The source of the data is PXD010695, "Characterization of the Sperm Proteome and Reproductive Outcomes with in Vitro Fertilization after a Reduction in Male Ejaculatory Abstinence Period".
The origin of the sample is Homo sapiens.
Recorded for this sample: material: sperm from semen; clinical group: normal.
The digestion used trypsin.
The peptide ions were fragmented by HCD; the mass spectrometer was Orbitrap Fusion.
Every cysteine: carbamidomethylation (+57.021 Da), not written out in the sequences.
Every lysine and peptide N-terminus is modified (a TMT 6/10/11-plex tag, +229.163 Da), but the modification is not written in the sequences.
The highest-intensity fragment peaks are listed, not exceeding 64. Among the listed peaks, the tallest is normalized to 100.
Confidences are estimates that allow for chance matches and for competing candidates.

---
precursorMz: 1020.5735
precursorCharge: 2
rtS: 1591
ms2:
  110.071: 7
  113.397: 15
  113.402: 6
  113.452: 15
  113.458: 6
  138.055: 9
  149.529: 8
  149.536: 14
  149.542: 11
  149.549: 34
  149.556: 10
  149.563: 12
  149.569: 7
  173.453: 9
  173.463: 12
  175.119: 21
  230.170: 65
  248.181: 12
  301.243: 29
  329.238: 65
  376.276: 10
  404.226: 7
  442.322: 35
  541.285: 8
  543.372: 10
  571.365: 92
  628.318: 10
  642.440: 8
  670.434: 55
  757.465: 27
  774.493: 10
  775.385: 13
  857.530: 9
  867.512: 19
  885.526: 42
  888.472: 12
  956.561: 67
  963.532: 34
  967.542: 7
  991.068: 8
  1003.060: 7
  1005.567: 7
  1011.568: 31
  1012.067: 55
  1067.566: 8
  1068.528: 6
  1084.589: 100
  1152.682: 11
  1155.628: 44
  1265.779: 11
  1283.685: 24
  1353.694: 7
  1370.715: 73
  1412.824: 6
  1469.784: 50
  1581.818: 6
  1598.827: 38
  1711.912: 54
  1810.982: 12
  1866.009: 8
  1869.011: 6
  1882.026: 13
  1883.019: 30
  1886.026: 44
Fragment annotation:
  175.119 y1 +R
  404.226 y4 +SAA
  541.285 y5 +H
  628.318 y6 +S
  775.385 y7 +F
  888.472 y8 +I
  1084.589 y10 +PV
  1155.628 y11 +A
  1283.685 y12 +Q
  1370.715 y13 +S
  1469.784 y14 +V
  1598.827 y15 +E
  1711.912 y16 +L
  329.238 b1 +V
  442.322 b2 +L
  571.365 b3 +E
  670.434 b4 +V
  757.465 b5 +S
  885.526 b6 +Q
  956.561 b7 +A
  1152.682 b9 +PV
  1412.824 b11 +IF
  1067.566 y10-17
  1353.694 y13-17
  867.512 b6-18
  301.243 a1
  543.372 a3
  642.440 a4
  857.530 a6
  1011.568 prec-18^2
  1012.067 prec-17^2
  110.071 imm. H
  230.170 whole tag
Plausible peptides:
* VLEVSQAPVIFSHSAAR (confidence 0.99)
Modifications: only the fixed ones | Calculated mass: 2039.1367 Da | Intensity explained: 73% | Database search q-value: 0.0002 | Protein: Dipeptidase 3 (DPEP3, Q9H4B8) | Organism: Homo sapiens | Residues the ladder does not order: P8-V9, S14-A16